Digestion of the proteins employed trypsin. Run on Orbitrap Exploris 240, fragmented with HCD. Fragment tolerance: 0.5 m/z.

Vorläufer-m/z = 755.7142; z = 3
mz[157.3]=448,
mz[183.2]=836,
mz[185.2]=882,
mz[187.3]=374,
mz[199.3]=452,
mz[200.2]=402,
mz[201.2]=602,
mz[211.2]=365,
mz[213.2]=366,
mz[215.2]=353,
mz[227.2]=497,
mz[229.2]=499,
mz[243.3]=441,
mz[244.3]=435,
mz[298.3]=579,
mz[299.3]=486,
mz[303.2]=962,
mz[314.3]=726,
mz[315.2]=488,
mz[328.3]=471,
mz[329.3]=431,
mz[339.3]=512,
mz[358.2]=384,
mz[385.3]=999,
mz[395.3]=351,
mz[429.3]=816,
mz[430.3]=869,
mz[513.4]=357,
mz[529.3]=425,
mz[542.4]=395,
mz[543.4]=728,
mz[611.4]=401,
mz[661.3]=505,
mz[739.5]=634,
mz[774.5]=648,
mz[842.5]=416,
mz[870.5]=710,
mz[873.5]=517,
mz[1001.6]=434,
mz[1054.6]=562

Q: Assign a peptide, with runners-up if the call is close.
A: RLDPEQMPSPIQVIQDDQR
ID confidence: very strong, 99%
Alternative assignments: n/a

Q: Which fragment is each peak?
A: 303.2 y2 | 385.3 b3 | 611.4 b5 | 661.3 y5 | 739.5 b6 | 774.5 y6 | 870.5 b7 | 873.5 y7 | 1001.6 y8 | 1054.6 b9

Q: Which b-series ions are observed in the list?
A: b3, b5, b6, b7 and b9.